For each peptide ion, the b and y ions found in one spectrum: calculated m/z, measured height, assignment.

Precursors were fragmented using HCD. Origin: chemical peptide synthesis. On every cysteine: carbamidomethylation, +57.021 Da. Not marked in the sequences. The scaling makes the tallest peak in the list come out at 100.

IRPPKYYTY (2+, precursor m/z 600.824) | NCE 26
182.0812, 23% y1
270.1924, 91% b2
283.1288, 99% y2
367.2452, 2% b3
378.2318, 13% b6^2+
446.1922, 15% y3
459.7634, 46% b7^2+
466.2316, 5% y7^2+
510.2873, 100% b8^2+
544.2822, 8% y8^2+
592.3929, 39% b5
609.2555, 5% y4
755.4563, 58% b6
834.4033, 3% y6
918.5196, 78% b7
931.4560, 87% y7
1019.5673, 6% b8
1087.5571, 2% y8

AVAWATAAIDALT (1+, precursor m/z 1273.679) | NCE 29
171.1128, 3% b2
242.1499, 13% b3
419.2137, 1% y4
428.2292, 27% b4
499.2664, 43% b5
532.2977, 1% y5
600.3140, 37% b6
603.3348, 1% y6
671.3511, 77% b7
674.3719, 1% y7
742.3882, 100% b8
775.4196, 2% y8
855.4723, 44% b9
970.4993, 29% b10
1041.5364, 27% b11
1154.6205, 6% b12

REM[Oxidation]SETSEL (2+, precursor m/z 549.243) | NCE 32
132.1019, 58% y1
261.1445, 6% y2
325.1341, 9% b5^2+
375.6580, 10% b6^2+
433.1864, 16% b3
520.2184, 14% b4
649.2610, 57% b5
750.3087, 75% b6
837.3407, 54% b7
966.3833, 100% b8

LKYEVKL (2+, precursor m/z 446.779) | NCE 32
132.1019, 36% y1
242.1863, 29% b2
260.1969, 84% y2
359.2653, 39% y3
381.2314, 4% b6^2+
390.2367, 45% y6^2+
405.2496, 10% b3
488.3079, 11% y4
534.2922, 15% b4
633.3607, 20% b5
651.3712, 100% y5
761.4556, 6% b6
779.4662, 38% y6

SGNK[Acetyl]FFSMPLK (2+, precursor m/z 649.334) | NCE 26
145.0608, 6% b2
147.1128, 17% y1
259.1037, 8% b3
260.1969, 5% y2
357.2496, 74% y3
429.2092, 43% b4
488.2901, 19% y4
520.2859, 9% y8^2+
575.3221, 39% y5
576.2776, 14% b5
577.3074, 19% y9^2+
605.8181, 4% y10^2+
722.3906, 66% y6
810.3781, 4% b7
869.4590, 100% y7
941.4186, 9% b8
1039.5645, 22% y8
1151.5554, 3% b10
1153.6074, 3% y9

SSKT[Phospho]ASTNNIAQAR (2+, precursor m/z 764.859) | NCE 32
175.1190, 13% y1
246.1561, 10% y2
303.1663, 33% b3
374.2146, 9% y3
445.2518, 35% y4
484.1803, 10% b4
558.3358, 12% y5
672.3787, 13% y6
677.8274, 15% y12^2+
786.4217, 20% y7
887.4694, 44% y8
974.5014, 100% y9
1045.5385, 72% y10
1226.5525, 10% y11

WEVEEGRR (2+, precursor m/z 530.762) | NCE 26
175.1190, 33% y1
259.1457, 6% y4^2+
316.1292, 51% b2
373.2012, 100% y6^2+
388.2415, 23% y3
415.1976, 7% b3
437.7225, 8% y7^2+
517.2841, 17% y4
646.3267, 20% y5
745.3951, 27% y6
886.4053, 25% b7

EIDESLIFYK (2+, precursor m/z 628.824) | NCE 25
147.1128, 20% y1
243.1339, 22% b2
310.1761, 35% y2
358.1609, 3% b3
457.2445, 83% y3
487.2035, 2% b4
507.7608, 5% y8^2+
564.3028, 2% y9^2+
570.3286, 42% y4
574.2355, 2% b5
683.4127, 28% y5
687.3196, 3% b6
770.4447, 72% y6
800.4036, 2% b7
899.4873, 26% y7
1014.5142, 100% y8
1127.5983, 2% y9

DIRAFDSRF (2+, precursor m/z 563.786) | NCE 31
166.0863, 6% y1
229.1183, 2% b2
385.2194, 3% b3
409.2194, 74% y3
449.7301, 3% y7^2+
481.2462, 8% b8^2+
506.2722, 100% y8^2+
524.2463, 4% y4
603.3250, 23% b5
671.3148, 6% y5
718.3519, 58% b6
742.3519, 11% y6
805.3839, 3% b7

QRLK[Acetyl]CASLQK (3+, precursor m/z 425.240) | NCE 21
147.1128, 25% y1
238.1474, 7% y4^2+
273.6659, 4% y5^2+
275.1714, 15% y2
284.6819, 53% b4^2+
353.6812, 14% y6^2+
364.6972, 32% b5^2+
388.2554, 21% y3
398.2510, 40% b3
400.2158, 17% b6^2+
438.7340, 13% y7^2+
443.7318, 10% b7^2+
475.2875, 100% y4
495.2761, 12% y8^2+
500.2738, 4% b8^2+
546.3246, 84% y5
564.3032, 5% b9^2+
568.3566, 38% b4
573.3266, 20% y9^2+
706.3552, 81% y6
728.3872, 10% b5
799.4243, 5% b6
876.4608, 2% y7
886.4564, 5% b7
999.5404, 4% b8

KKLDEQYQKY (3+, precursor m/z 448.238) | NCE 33
129.1022, 100% b2^2+
182.0812, 35% y1
243.1577, 3% b4^2+
257.1972, 4% b2
301.1526, 6% y4^2+
307.6790, 17% b5^2+
310.1761, 55% y2
365.1819, 3% y5^2+
370.2813, 6% b3
371.7083, 2% b6^2+
438.2347, 15% y3
453.2400, 5% b7^2+
485.3082, 11% b4
601.2980, 28% y4
607.8062, 3% y9^2+
614.3508, 14% b5
729.3566, 3% y5
742.4094, 10% b6
858.3992, 1% y6
905.4727, 6% b7
1033.5312, 4% b8